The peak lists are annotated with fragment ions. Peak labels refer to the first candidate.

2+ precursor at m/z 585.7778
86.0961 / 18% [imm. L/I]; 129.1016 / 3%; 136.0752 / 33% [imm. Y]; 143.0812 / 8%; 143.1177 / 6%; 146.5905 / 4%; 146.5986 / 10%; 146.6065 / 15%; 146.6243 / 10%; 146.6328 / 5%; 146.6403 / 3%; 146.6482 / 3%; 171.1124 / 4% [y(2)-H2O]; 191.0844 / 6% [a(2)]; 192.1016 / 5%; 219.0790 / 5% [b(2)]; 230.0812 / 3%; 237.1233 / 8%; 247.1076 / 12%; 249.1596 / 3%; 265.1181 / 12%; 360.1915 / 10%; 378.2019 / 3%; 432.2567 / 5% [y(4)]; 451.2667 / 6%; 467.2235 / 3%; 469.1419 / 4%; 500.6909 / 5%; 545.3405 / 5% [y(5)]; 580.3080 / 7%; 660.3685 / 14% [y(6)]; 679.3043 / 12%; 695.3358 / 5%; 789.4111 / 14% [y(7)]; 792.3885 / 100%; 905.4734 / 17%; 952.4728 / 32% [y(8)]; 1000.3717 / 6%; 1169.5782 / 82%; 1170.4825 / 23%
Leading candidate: SMYEDISRGL (prob. 99%)
Chemical formula: C49H79N13O18S; Monoisotopic mass: 1169.5387 Da; Mass error: +2.0 ppm; Bonds covered: 5 of 9; Protein: B-cell antigen receptor complex-associated protein alpha chain (CD79A, P11912); Position in protein: 197-206; Measured neutral mass: 1169.541 Da; Residues whose order the peaks leave open: S1-M2, S7-L10
Another precursor seems to contribute: YTIPDEYRI (2+, m/z 585.30): 265.1181 = b(2) | 378.2019 = b(3) | 451.2667 = y(3) | 580.3080 = y(4) | 695.3358 = y(5) | 792.3885 = y(6) | 905.4734 = y(7)

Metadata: The sample under study is from Homo sapiens. Conditions of this sample: run type: fraction series; strain: SK-N-MC expressing HLA-A*02:01; material: cells; health: Ewing sarcoma; treatment: untreated; extract: HLA class I peptides (bb7.2 immunoprecipitation); fraction: 2. Prep note: protease digestion skipped. Instrument for these spectra: Orbitrap Fusion.